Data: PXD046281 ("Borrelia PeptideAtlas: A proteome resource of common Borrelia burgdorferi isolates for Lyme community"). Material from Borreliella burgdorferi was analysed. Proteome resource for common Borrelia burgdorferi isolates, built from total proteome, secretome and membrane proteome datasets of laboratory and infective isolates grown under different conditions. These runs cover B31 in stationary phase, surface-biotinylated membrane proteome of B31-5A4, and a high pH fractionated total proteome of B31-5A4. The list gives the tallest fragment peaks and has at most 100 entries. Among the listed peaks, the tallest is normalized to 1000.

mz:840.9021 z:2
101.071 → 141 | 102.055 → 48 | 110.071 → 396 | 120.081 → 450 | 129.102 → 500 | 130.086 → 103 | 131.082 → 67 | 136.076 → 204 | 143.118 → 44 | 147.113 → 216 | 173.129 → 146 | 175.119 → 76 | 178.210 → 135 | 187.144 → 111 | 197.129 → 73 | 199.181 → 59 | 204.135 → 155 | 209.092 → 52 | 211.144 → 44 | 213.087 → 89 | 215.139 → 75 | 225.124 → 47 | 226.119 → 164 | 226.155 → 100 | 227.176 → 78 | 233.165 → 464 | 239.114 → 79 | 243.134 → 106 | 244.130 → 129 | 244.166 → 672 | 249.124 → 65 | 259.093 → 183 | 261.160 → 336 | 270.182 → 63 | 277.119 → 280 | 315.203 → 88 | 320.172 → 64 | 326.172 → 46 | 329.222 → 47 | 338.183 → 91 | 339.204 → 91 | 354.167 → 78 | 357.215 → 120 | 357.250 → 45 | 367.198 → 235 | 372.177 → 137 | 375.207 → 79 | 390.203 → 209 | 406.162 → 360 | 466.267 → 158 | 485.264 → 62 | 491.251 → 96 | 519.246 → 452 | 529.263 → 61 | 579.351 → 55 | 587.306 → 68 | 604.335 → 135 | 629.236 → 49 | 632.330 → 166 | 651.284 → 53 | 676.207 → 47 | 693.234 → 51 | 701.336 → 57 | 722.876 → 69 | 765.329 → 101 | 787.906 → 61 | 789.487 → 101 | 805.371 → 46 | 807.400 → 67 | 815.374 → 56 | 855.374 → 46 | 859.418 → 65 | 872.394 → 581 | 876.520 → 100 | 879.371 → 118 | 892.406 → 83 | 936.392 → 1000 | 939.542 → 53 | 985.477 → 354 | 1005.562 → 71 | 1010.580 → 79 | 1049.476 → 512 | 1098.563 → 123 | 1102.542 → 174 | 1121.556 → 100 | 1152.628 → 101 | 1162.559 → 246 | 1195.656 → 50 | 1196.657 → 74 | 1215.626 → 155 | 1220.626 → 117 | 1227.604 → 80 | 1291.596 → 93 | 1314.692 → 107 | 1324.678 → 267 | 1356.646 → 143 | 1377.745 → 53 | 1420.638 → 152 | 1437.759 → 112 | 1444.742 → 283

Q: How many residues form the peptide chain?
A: Residues: 14.

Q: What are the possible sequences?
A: IFEELIGNNM[Oxidation]EMPK (prob. 0.95)

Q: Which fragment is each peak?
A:
ion	m/z
y1	147.113
y2	244.166
y3	375.207
y5	651.284
y6	765.329
y7	879.371
y8	936.392
y9	1049.476
y10	1162.559
y11	1291.596
y12	1420.638
b2	261.160
b3	390.203
b4	519.246
b5	632.330
y1-H2O	129.102
y1-NH3	130.086
y2-H2O	226.155
y6-CH4SO	701.336
y7-CH4SO	815.374
y8-CH4SO	872.394
y9-CH4SO	985.477
y10-CH4SO	1098.563
y11-CH4SO	1227.604
y12-CH4SO	1356.646
a2	233.165
a4	491.251
a5	604.335
internal-EEL-H2O	354.167
internal-EEL	372.177
internal-FEE	406.162
internal-EELI	485.264
immonium E	102.055
immonium F	120.081

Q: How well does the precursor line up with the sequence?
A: The theoretical value, m/z 840.9022, yields a relative error of -0.1 ppm.

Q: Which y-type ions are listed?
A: y1, y2, y3, y5, y6, y7, y8, y9, y10, y11 and y12.